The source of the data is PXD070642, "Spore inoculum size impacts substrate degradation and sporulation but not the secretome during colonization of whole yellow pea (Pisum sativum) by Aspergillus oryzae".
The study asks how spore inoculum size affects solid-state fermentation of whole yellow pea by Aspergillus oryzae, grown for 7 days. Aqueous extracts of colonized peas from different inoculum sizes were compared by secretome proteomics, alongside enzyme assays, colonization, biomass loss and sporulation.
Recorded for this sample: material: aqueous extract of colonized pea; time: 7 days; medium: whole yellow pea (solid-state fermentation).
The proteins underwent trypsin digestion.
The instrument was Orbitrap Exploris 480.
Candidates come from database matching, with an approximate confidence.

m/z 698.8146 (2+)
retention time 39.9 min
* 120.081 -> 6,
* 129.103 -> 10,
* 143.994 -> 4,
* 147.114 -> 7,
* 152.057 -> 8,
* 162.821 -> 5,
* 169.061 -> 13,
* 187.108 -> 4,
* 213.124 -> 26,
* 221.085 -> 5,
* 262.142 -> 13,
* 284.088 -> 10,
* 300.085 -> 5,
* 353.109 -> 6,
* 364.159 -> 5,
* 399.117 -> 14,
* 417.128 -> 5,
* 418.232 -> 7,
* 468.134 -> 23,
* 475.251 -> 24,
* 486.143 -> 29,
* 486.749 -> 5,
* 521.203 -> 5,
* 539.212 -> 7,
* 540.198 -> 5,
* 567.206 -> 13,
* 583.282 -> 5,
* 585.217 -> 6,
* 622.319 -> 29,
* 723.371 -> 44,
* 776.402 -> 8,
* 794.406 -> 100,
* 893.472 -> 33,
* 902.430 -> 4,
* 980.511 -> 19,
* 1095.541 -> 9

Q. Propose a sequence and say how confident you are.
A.
1. EGDDSVATFGGVDK - near certain, 99%

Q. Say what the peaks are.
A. 147.114 y1, 262.142 y2, 418.232 y4, 475.251 y5, 622.319 y6, 723.371 y7, 794.406 y8, 893.472 y9, 980.511 y10, 1095.541 y11, 417.128 b4, 129.103 y1-H2O, 776.402 y8-H2O, 169.061 b2-H2O, 284.088 b3-H2O, 399.117 b4-H2O, 486.143 b5-H2O, 585.217 b6-H2O, 187.108 int SV, 120.081 imm. F

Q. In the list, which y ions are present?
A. y1, y2, y4, y5, y6, y7, y8, y9, y10 and y11.

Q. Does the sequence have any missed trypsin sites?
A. No missed sites.

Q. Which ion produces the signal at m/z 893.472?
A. The ion at m/z 893.472 is y9, corresponding to the last 9 residues (VATFGGVDK), charge 1+.

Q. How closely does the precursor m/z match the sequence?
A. The theoretical m/z is 698.8150, which gives an error of -0.5 ppm.